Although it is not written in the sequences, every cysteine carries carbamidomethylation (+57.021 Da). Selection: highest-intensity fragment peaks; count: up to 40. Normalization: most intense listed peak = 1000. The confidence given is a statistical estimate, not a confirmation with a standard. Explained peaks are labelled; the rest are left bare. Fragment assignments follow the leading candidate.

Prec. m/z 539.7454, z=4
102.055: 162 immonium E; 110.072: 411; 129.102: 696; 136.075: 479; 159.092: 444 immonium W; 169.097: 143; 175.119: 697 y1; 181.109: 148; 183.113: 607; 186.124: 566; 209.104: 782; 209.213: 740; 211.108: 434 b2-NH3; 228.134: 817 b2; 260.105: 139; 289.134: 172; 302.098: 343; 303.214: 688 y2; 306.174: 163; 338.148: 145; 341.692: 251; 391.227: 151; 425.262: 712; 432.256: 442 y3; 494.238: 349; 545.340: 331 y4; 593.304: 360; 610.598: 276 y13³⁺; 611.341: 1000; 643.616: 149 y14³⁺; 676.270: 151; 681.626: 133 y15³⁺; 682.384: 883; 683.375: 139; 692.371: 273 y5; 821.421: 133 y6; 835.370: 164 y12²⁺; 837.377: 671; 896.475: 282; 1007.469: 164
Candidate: LNVCKEEEDW[+31.9898]EM[+15.9949]IEKR 80%

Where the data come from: Organism of origin: Arabidopsis thaliana. The protein sample was treated with trypsin for digestion. Setup: Q Exactive HF, HCD.